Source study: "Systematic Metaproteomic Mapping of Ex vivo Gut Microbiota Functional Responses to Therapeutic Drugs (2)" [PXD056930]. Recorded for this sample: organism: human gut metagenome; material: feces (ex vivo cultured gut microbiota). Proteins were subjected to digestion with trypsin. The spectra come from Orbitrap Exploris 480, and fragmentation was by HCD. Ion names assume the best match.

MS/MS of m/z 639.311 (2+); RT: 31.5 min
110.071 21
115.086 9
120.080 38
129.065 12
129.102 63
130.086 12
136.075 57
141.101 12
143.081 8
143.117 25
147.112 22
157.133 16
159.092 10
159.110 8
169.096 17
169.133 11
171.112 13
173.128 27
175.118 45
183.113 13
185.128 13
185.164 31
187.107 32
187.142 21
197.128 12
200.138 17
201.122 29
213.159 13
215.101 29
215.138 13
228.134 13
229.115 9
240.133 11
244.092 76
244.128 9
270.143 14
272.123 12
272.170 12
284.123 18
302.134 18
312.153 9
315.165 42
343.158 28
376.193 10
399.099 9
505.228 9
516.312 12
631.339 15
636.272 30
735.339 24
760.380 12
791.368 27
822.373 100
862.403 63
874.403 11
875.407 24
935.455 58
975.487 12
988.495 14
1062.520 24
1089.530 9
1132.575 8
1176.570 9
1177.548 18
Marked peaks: 175.118 is y1 +R, 376.193 is y3 +NS, 505.228 is y4 +E, 636.272 is y5 +M, 735.339 is y6 +V, 822.373 is y7 +S, 935.455 is y8 +I, 129.065 is b2 +AG, 244.092 is b3 +D, 343.158 is b4 +V, 315.165 is a4, 272.123 is int. GDV
Rank 1: AGDVISVMENSR 0.99
Molecular formula: C51H88N16O20S | Calculated mass: 1276.6082 Da | Intensity explained: 31% | Bonds covered: 9 of 11 | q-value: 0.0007 | Measured neutral mass: 1276.607 Da | Order not shown by the fragments: A1-G2, N10-S11